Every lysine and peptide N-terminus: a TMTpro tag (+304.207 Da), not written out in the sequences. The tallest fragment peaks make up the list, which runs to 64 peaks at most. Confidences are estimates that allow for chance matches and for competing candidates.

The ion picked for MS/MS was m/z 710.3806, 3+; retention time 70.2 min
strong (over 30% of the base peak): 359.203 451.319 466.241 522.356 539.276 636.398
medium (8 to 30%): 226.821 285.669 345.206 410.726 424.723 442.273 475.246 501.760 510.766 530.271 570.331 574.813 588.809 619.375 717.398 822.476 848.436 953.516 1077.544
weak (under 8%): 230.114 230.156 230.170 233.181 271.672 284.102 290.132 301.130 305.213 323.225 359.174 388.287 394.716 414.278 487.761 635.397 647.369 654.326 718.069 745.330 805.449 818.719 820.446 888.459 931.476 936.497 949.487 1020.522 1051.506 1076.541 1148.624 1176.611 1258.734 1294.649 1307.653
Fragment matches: 451.319: y1, 522.356: y2, 636.398: y3, 822.476: y4, 953.516: y5, 442.273: b1, 570.331: b2, 285.669: b2^2, 717.398: b3, 359.203: b3^2, 848.436: b4, 424.723: b4^2, 949.487: b5, 475.246: b5^2, 1020.522: b6, 510.766: b6^2, 1077.544: b7, 539.276: b7^2, 1176.611: b8, 588.809: b8^2, 1307.653: b9, 654.326: b9^2, 619.375: y3-17, 805.449: y4-17, 936.497: y5-17, 931.476: b5-18, 466.241: b5-18^2, 501.760: b6-18^2, 530.271: b7-18^2, 414.278: a1, 820.446: a4, 1148.624: a8, 230.114: int TAG, 301.130: int WN, 359.174: int AGVM, 305.213: cleaved tag
Candidates, best first: {"HQFMTAGVMWNAK": "high"}
Mods: only the fixed ones | Formula: C84[13C]14H151N21[15N]4O23S2 | Error: -0.4 ppm | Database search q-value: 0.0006 | Protein match: Porin (Bd0459, Q6MQK7) | Residues whose order the peaks leave open: none

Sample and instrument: Digested with trypsin. Data acquired on Orbitrap Fusion Lumos.